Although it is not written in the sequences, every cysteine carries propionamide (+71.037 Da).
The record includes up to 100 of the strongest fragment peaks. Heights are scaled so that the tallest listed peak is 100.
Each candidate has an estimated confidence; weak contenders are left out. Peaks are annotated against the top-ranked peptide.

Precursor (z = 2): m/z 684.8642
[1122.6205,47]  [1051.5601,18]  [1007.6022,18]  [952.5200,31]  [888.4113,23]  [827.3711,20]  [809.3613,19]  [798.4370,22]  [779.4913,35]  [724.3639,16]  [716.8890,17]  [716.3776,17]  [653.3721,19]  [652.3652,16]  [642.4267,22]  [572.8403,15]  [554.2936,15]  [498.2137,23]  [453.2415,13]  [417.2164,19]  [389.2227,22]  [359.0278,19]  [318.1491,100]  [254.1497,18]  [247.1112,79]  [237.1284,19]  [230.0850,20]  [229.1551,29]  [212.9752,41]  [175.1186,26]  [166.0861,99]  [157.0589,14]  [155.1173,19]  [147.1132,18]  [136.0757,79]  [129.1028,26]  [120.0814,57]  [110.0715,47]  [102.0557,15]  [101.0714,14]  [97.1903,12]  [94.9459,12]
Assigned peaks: 229.16 -> y2; 453.24 -> y4; 554.29 -> y5; 653.37 -> y6; 952.52 -> y9; 1122.62 -> y11; 247.11 -> b2; 318.15 -> b3; 417.22 -> b4; 716.38 -> b7; 254.15 -> b3-CH4SO; 652.37 -> b7-CH4SO; 389.22 -> a4; 110.07 -> imm H
Proposed sequence: VM(+15.99)AVDALVTSHPL (prob. 0.99)
Mods: oxidation on M2; Chemical formula: C60H101N15O19S; Theoretical neutral mass: 1367.7119 Da; Precursor mass error: +1.4 ppm; Bonds covered: 7 of 12; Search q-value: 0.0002; Precursor neutral mass: 1367.714 Da; Residues the ladder does not order: V1-M2, D5-L7, S10-H11, P12-L13

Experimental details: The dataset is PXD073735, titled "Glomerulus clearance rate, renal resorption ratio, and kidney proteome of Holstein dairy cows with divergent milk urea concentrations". Taxonomy: Bos taurus. Digestion: trypsin. Instrument for these spectra: Q Exactive HF.